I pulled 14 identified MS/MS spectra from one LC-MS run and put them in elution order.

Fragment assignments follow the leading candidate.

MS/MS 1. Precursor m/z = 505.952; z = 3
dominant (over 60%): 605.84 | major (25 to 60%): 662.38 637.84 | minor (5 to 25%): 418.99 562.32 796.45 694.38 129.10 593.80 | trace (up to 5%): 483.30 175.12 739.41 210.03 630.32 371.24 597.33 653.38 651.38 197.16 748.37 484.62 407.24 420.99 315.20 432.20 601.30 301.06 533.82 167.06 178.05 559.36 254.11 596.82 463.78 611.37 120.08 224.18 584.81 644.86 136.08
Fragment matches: y1 +R 175.12, y3 +PV 371.24, y8^2+ 407.24, y9^2+ +L 463.78, y13^2+ 637.84, y14^2+ +L 694.38, y5-NH3 611.37, y7-NH3 739.41, y8-NH3 796.45, y13-CH4SO^2+ 605.84, y14-CH4SO^2+ 662.38, b2-H2O 224.18, precursor-CH4SO^3+ 484.62
Sequence: KLSGGM[Oxidation]LGGATRPVR - 90%
Neutral mass: 1514.834 Da

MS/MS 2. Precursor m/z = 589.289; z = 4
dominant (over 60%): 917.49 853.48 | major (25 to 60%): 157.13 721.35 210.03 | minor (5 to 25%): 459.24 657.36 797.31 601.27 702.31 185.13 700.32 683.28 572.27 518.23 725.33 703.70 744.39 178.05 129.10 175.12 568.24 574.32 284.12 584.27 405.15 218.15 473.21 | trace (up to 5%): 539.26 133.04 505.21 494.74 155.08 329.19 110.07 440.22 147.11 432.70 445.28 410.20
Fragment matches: y1 +K 147.11, y2 +A 218.15, y4 +QV 445.28, y5 +E 574.32, y6 +M[Oxidation] 721.35, y8 +PV 917.49, y8^2+ 459.24, y13^2+ 744.39, y18^3+ 700.32, b2 +AI 185.13, y1-H2O 129.10, y6-CH4SO 657.36, y8-CH4SO 853.48, a2 157.13, internal PVM[Oxidation]EQ 601.27, Imm-H 110.07
Sequence: AIATEEHDNKQAEPVM[Oxidation]EQVAK - 90%
Neutral mass: 2353.127 Da

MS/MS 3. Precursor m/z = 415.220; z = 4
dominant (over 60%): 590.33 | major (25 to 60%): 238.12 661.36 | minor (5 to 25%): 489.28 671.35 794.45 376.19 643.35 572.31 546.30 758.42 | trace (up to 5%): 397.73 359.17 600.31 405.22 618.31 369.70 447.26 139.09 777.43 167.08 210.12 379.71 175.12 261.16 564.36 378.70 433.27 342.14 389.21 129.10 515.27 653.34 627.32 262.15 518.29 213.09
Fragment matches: y2 +NK 261.16, y5 +EID 618.31, b7 794.45, b7^2+ 397.73, b8^2+ +V 447.26, y1-H2O 129.10, b5-H2O 564.36, b7-NH3 777.43
Sequence: KRPLSPDVM[Oxidation]EIDNK - 90%
Neutral mass: 1656.851 Da

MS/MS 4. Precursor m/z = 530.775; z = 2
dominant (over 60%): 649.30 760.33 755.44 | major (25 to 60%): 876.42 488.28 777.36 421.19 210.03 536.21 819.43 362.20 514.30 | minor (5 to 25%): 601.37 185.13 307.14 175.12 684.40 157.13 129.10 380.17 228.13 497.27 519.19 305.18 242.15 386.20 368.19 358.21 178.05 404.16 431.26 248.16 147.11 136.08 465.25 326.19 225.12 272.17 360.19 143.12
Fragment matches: y1 +K 147.11, y2 +C[Carbamidomethyl] 307.14, y3 +N 421.19, y4 +D 536.21, y5 +L 649.30, y6 +Q 777.36, y7 +V 876.42, b2 +LA 185.13, y1-H2O 129.10, y3-NH3 404.16, y4-NH3 519.19, y6-NH3 760.33, y6-H2O^2+ 380.17, a2 157.13, internal VQ 228.13, internal QL 242.15
Sequence: LAVQLDNC[Carbamidomethyl]K - 99%
Neutral mass: 1059.535 Da

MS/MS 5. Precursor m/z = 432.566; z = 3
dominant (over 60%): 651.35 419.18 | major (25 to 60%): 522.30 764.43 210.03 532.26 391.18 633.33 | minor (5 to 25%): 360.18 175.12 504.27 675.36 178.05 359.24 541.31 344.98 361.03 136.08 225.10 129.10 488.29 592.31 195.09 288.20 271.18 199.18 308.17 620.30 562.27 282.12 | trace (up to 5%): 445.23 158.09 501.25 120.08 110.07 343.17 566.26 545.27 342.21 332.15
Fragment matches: y1 +R 175.12, y2 +L 288.20, y3 +A 359.24, y4 +Y 522.30, y5 +E 651.35, y6 +I 764.43, b2 +SH 225.10, b3 +G 282.12, b4 +H 419.18, b5 +I 532.26, y1-NH3 158.09, y2-NH3 271.18, y3-NH3 342.21, y5-H2O 633.33, a4 391.18, a5 504.27, internal HG 195.09, internal GHI 308.17, internal HGH 332.15, internal HGHI 445.23, Imm-H 110.07, Imm-Y 136.08
Sequence: SHGHIIEYALR - 99%
Neutral mass: 1294.676 Da

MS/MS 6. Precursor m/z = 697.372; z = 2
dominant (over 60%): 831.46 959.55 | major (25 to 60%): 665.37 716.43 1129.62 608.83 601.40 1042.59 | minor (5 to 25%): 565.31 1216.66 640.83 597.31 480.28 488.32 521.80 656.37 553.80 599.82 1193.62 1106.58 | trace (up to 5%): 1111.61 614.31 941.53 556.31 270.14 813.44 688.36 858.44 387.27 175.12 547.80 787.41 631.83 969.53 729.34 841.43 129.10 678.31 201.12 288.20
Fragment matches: y1 +R 175.12, y2 +L 288.20, y3 +V 387.27, y4 +T 488.32, y5 +L 601.40, y6 +D 716.43, y7 +D 831.46, y8 +K 959.55, y8^2+ 480.28, y9^2+ +M[Oxidation] 553.80, y10 +S 1193.62, y10^2+ 597.31, y11^2+ +S 640.83, b2 +LS 201.12, b6 678.31, y7-H2O 813.44, y9-CH4SO 1042.59, y9-CH4SO^2+ 521.80, y10-CH4SO 1129.62, y10-CH4SO^2+ 565.31, y11-CH4SO 1216.66, y11-CH4SO^2+ 608.83, y11-H2O^2+ 631.83, b3-H2O 270.14, b6-CH4SO 614.31, b7-CH4SO 729.34, precursor-CH4SO^2+ 665.37
Sequence: LSSM[Oxidation]KDDLTVLR - 99%
Neutral mass: 1392.729 Da

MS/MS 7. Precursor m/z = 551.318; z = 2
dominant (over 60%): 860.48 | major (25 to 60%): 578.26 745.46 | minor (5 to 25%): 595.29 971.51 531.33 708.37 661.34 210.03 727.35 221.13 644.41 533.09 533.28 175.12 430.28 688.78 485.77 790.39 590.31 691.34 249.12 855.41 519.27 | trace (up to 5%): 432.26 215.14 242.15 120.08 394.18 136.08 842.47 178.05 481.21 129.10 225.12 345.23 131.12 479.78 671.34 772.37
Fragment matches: y1 +R 175.12, y4 +GVV 430.28, y5 +T 531.33, y6 +L 644.41, y7 +T 745.46, y8 +D 860.48, b2 +LQ 242.15, y8-H2O 842.47, y9-NH3 971.51, y9-H2O^2+ 485.77, b2-NH3 225.12, internal TL 215.14
Sequence: LQDTLTGVVR - 99%
Neutral mass: 1100.621 Da
Likely co-fragmented peptide: ELAEAAASWR, 2+, precursor 552.28. Ions: y4 519.27, y5 590.31, y6 661.34, y7 790.39

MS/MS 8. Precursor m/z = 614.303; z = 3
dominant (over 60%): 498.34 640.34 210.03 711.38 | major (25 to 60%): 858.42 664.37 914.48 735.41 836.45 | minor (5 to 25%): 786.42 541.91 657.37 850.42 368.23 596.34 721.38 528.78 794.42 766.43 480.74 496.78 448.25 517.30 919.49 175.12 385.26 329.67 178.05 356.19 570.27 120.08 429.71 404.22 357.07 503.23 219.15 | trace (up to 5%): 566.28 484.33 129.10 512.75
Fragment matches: y3 +QEK 404.22, y4 +L 517.30, y5 +F 664.37, y6 +A 735.41, y7 +T 836.45, b6 640.34, b7 +A 711.38, b7^2+ 356.19, b8 +M[Oxidation] 858.42, b8^2+ 429.71, b9^2+ +M[Oxidation] 503.23, y1-H2O 129.10, y8-CH4SO 919.49, b8-CH4SO 794.42, Imm-F 120.08
Sequence: ARPLSDAM[Oxidation]M[Oxidation]TAFLQEK - 99%
Neutral mass: 1839.887 Da

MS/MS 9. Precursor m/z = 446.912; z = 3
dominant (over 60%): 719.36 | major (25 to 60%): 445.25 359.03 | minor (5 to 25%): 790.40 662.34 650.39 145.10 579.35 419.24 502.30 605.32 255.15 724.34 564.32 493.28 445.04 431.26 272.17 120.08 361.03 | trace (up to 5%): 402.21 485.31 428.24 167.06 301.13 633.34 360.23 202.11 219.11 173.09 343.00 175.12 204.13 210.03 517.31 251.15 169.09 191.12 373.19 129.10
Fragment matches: y2 +GK 204.13, y4 +GV 360.23, y5 +A 431.26, y6 +A 502.30, b2 +HL 251.15, b4 +LE 493.28, b5 +A 564.32, b6 +C[Carbamidomethyl] 724.34, y1-H2O 129.10
Sequence: HLLEAC[Carbamidomethyl]LAAGVGK - 90%
Neutral mass: 1337.714 Da
Likely co-fragmented peptide: TAGGWFPR, 2+, precursor 446.23. Ions: b2 173.09, y1 175.12, y2 272.17, y3 419.24, y5 662.34, y6 719.36, y7 790.40

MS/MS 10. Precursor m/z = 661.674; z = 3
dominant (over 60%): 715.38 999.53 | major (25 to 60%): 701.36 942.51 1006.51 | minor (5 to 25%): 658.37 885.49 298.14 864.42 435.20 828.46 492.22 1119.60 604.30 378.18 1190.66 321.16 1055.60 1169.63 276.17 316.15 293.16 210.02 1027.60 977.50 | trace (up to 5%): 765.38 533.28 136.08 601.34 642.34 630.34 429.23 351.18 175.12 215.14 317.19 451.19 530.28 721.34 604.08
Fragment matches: y1 +R 175.12, y2 +T 276.17, y6 604.30, y7 +P 701.36, y7^2+ 351.18, y8 +Y 864.42, y9 +L 977.50, b10 1006.51, b11 +L 1119.60, b10-CH4SO 942.51, b11-CH4SO 1055.60, Imm-Y 136.08
Sequence: LGGRYM[Oxidation]ALGALYPAAADTR - 90%
Neutral mass: 1982.000 Da

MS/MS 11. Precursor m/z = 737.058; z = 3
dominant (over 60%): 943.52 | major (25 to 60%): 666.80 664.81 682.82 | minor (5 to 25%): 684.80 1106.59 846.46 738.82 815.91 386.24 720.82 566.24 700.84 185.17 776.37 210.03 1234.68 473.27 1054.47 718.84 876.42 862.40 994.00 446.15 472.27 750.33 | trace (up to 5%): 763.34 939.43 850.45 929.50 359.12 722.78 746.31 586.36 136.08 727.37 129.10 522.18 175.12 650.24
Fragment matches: y4 386.24, y5 +S 473.27, y6 +L 586.36, y8 +PY 846.46, y9 +P 943.52, y9^2+ 472.27, y10 +Y 1106.59, y11 +K 1234.68, b7 862.40, y1-H2O 129.10, a2 185.17, internal DEN 359.12, internal DENY 522.18, Imm-Y 136.08
Sequence: IVDENYQIKYPPYLSPAAK - 90%
Neutral mass: 2208.152 Da

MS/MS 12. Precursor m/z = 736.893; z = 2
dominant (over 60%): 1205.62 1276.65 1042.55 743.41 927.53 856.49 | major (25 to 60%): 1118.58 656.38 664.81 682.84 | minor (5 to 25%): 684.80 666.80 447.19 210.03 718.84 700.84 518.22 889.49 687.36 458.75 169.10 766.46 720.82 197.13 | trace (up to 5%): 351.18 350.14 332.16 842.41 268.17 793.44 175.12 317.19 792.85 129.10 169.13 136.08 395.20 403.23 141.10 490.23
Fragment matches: y1 +R 175.12, y3 +AA 317.19, y6 +PLE 656.38, y7 +S 743.41, y8 +L 856.49, y9 +A 927.53, y10 +D 1042.55, y11 +Y 1205.62, y12 +A 1276.65, y13^2+ +P 687.36, b2 +VP 197.13, b3 +A 268.17, a2 169.13, internal PA-CO 141.10, internal PA 169.10, internal PAY 332.16, internal AYD 350.14, internal PAYD 447.19, internal PAYDA 518.22, Imm-Y 136.08
Sequence: VPAYDALSPLEAAR - 99%
Neutral mass: 1471.771 Da

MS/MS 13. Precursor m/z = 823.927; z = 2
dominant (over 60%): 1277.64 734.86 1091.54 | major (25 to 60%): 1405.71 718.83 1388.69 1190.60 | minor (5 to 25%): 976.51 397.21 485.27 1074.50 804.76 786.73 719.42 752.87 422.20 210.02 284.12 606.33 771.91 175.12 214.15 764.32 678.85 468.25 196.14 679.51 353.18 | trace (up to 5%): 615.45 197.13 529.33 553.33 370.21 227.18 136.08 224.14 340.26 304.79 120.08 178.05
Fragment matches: y1 +R 175.12, y5 606.33, y6 +I 719.42, y8 +QE 976.51, y9 +D 1091.54, y10 +V 1190.60, y11 +S 1277.64, y12 +Q 1405.71, b3 +QIQ 370.21, y12-NH3 1388.69, b2-H2O 224.14, b3-NH3 353.18, a2 214.15, Imm-F 120.08
Sequence: QIQSVDQEIFNAVR - 99%
Neutral mass: 1645.839 Da

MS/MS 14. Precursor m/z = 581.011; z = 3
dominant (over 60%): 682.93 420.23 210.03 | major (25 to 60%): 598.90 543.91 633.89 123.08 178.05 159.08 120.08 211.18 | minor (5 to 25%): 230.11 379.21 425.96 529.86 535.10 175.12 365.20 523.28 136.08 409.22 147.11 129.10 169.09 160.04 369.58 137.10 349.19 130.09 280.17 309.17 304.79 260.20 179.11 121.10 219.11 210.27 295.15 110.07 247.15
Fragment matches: y1 +K 147.11, y2 +I 260.20, y3 +C[Carbamidomethyl] 420.23, y12^2+ 682.93, b2 +TG 159.08, b3 +A 230.11, y1-H2O 129.10, y1-NH3 130.09, Imm-F 120.08
Sequence: TGAFVLGRPVLPIC[Carbamidomethyl]IK - 90%
Neutral mass: 1740.011 Da

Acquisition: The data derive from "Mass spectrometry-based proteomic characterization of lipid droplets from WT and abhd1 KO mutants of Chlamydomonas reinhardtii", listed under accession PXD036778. Species of origin: Chlamydomonas reinhardtii. Lipid droplets isolated by sucrose gradient flotation from French-press lysed N-starved cells, detergent and salt washed, trypsin digested, nanoLC-MS/MS on Q Exactive HF, label-free. The sample: material: isolated lipid droplets; treatment: nitrogen starvation; genotype: abhd1-1 knockout. Digested with trypsin. Spectra from Q Exactive HF.